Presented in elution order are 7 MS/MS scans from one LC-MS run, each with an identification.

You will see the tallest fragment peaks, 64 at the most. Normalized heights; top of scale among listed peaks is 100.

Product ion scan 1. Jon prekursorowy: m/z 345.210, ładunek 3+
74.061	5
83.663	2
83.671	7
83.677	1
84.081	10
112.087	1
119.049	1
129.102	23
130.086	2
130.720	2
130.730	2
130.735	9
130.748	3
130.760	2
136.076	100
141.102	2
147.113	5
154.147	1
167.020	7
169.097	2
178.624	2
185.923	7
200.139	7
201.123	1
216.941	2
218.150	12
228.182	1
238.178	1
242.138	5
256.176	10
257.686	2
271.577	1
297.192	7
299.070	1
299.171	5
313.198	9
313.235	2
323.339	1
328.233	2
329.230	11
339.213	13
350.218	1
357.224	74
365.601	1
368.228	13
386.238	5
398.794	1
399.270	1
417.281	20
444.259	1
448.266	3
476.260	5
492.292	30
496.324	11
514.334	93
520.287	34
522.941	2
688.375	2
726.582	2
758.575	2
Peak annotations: 136.076 (immonium Y) | 514.334 (y5+) | 357.224 (b3+) | 520.287 (b4+) | 492.292 (a4+) | 129.102 (y1-H2O+) | 417.281 (y4+) | 339.213 (b3-H2O+) | 368.228 (PAKA internal) | 218.150 (y2+) | 329.230 (a3+) | 84.081 (immonium K-NH3) | 256.176 (b2+) | 297.192 (PAK internal) | 200.139 (y2-H2O+) | 147.113 (y1+) | 74.061 (y1++) | 328.233 (y3-H2O+) | 130.086 (y1-NH3+) | 688.375 (b6+) | 141.102 (PA-CO internal) | 169.097 (PA internal) | 399.270 (y4-H2O+) | 112.087 (immonium R-NH3) | 444.259 (b8++) | 201.123 (y2-NH3+) | 228.182 (a2+)
Peptide: RVTYPAKAK (99%)
PTMs: none
Intensity explained: 82%

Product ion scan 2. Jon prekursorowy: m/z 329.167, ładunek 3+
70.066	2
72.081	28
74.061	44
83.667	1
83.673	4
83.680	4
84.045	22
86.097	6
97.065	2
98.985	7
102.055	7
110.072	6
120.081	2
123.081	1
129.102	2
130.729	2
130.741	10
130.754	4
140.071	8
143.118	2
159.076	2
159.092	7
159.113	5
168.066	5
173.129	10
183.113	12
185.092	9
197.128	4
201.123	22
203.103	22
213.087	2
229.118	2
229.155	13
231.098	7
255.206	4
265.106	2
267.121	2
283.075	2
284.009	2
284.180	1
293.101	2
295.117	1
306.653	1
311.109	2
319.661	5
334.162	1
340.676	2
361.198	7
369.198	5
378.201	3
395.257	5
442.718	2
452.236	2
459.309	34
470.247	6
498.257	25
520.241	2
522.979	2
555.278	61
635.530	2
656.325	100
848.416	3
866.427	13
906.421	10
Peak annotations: 656.325 (y5+) | 555.278 (y4+) | 74.061 (a1+) | 72.081 (immonium V) | 498.257 (y3+) | 201.123 (VT internal) | 84.045 (immonium E-H2O) | 203.103 (a2+) | 866.427 (y7-H2O+) | 183.113 (VT-H2O internal) | 173.129 (VT-CO internal) | 159.092 (immonium W) | 361.198 (y2+) | 231.098 (b2+) | 102.055 (immonium E) | 110.072 (immonium H) | 319.661 (y5-H2O++) | 369.198 (y6-H2O++) | 378.201 (y6++) | 159.076 (TG internal) | 229.118 (EV internal) | 442.718 (y7++) | 452.236 (TGHR internal) | 213.087 (b2-H2O+)
Peptide: TEVTGHRW (99%)
PTMs: none
Intensity explained: 70%

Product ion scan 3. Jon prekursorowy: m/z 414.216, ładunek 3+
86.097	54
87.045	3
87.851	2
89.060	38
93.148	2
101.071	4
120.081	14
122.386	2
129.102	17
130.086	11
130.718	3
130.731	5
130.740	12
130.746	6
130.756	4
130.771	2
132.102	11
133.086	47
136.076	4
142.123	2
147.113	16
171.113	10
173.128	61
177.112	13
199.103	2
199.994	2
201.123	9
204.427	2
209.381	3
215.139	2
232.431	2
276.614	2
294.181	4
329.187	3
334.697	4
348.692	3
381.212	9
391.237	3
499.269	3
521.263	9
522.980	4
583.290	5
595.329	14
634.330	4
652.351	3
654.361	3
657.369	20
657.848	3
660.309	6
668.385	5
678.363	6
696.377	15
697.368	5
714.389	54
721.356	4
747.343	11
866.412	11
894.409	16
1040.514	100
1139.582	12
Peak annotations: 1040.514 (y8+) | 173.128 (a2+) | 129.102 (y1-H2O+) | 147.113 (y1+) | 120.081 (immonium F) | 1139.582 (y9+) | 130.086 (y1-NH3+) | 381.212 (y3+) | 201.123 (b2+) | 634.330 (b5+) | 294.181 (y2+) | 721.356 (y6+) | 136.076 (immonium Y)
Peptide: TVYRNPESFK (99%)
PTMs: none
Intensity explained: 38%

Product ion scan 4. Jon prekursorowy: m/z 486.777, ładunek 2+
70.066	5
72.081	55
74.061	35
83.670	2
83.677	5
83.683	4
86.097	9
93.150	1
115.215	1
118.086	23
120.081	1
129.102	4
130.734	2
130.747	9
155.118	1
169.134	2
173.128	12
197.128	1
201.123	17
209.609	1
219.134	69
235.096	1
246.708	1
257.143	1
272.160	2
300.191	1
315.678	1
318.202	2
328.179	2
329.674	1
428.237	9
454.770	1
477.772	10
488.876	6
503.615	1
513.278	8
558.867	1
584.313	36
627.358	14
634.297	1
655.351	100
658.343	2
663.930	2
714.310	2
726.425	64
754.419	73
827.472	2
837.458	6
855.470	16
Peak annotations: 655.351 (b6+) | 754.419 (b7+) | 219.134 (y2+) | 726.425 (a7+) | 72.081 (immonium V) | 584.313 (b5+) | 74.061 (immonium T) | 118.086 (y1+) | 201.123 (y2-H2O+) | 855.470 (b8+) | 627.358 (a6+) | 477.772 (precursor-H2O++) | 86.097 (immonium L/I) | 428.237 (b8++) | 513.278 (b4+) | 837.458 (b8-H2O+) | 827.472 (a8+) | 328.179 (b6++) | 272.160 (AVT internal) | 318.202 (y3+) | 300.191 (y3-H2O+) | 257.143 (b4++)
Peptide: RLNEAAVTV (99%)
PTMs: none
Intensity explained: 88%

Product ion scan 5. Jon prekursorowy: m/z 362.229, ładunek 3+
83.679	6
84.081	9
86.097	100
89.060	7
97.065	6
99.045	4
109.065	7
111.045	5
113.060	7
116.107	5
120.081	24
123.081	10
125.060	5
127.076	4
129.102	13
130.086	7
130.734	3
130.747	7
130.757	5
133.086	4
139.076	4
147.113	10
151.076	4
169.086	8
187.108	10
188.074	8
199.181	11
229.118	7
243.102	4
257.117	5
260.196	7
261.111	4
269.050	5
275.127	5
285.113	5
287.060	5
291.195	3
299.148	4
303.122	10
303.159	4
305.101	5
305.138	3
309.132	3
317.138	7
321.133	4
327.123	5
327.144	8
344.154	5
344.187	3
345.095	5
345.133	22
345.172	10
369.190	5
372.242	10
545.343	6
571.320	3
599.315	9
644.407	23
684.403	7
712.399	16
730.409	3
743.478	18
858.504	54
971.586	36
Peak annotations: 86.097 (immonium L/I) | 858.504 (y7+) | 971.586 (y8+) | 644.407 (y5+) | 743.478 (y6+) | 129.102 (y1-H2O+) | 199.181 (a2+) | 372.242 (y6++) | 147.113 (y1+) | 84.081 (immonium K-NH3) | 260.196 (y2+) | 130.086 (y1-NH3+) | 229.118 (LD internal) | 545.343 (y4+)
Peptide: ILDVVRELK (99%)
PTMs: none
Intensity explained: 50%

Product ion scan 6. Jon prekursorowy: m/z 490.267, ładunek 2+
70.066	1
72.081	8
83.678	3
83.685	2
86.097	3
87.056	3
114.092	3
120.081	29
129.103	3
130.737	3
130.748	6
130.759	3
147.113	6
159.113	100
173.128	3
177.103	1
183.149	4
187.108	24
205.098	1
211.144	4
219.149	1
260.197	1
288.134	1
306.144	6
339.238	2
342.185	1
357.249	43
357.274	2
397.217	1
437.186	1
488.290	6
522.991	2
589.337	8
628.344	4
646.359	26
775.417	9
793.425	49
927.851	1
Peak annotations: 159.113 (a2+) | 793.425 (y7+) | 357.249 (y3+) | 120.081 (immonium F) | 646.359 (y6+) | 187.108 (b2+) | 775.417 (y7-H2O+) | 72.081 (immonium V) | 589.337 (y5+) | 147.113 (y1+) | 488.290 (y4+) | 306.144 (FGT internal) | 628.344 (y6-H2O+) | 211.144 (PL internal) | 183.149 (PL-CO internal) | 129.103 (y1-H2O+) | 86.097 (immonium L/I) | 339.238 (y3-H2O+) | 397.217 (y7++) | 177.103 (FG-CO internal) | 288.134 (FGT-H2O internal) | 70.066 (immonium P) | 342.185 (MPL internal) | 437.186 (FGTM internal) | 205.098 (FG internal) | 260.197 (y2+)
Peptide: SVFGTMPLK (99%)
PTMs: none
Intensity explained: 91%

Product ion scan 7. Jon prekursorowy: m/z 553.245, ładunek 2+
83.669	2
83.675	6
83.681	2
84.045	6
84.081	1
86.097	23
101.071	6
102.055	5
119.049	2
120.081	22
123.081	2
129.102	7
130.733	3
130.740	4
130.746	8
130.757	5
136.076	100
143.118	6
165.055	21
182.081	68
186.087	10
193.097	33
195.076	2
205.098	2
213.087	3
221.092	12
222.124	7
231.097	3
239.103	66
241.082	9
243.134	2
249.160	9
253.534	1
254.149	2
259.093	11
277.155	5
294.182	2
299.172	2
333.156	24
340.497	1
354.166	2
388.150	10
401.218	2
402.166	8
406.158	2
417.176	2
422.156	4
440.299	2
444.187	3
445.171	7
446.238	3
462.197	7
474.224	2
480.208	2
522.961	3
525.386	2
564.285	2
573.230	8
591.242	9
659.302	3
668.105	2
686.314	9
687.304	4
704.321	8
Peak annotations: 136.076 (immonium Y) | 182.081 (y1+) | 239.103 (y2+) | 333.156 (FGQ internal) | 86.097 (immonium L/I) | 120.081 (immonium F) | 221.092 (y2-H2O+) | 259.093 (b2+) | 186.087 (GQ internal) | 388.150 (b3-H2O+) | 686.314 (b6-H2O+) | 241.082 (b2-H2O+) | 591.242 (b5+) | 249.160 (LY-CO internal) | 704.321 (b6+) | 573.230 (b5-H2O+) | 402.166 (y3+) | 462.197 (EFGQ internal) | 445.171 (b4-H2O+) | 84.045 (immonium E-H2O) | 101.071 (immonium Q) | 277.155 (LY internal) | 102.055 (a1+) | 687.304 (b6-NH3+) | 231.097 (a2+) | 446.238 (FGQL internal) | 406.158 (b3+) | 299.172 (GQL internal) | 205.098 (FG internal)
Peptide: EEFGQLYGY (99%)
PTMs: none
Intensity explained: 75%

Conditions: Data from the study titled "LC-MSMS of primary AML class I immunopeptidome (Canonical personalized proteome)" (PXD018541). In terms of species, the sample is from Homo sapiens. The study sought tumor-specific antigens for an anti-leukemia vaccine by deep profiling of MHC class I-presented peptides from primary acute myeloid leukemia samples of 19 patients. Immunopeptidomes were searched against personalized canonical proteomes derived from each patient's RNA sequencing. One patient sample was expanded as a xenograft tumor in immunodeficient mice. Sample details: material: leukemic blasts; clinical group: acute myeloid leukemia; extract: MHC class I peptides. The samples were not digested with a protease. Instrument of acquisition: Q Exactive HF.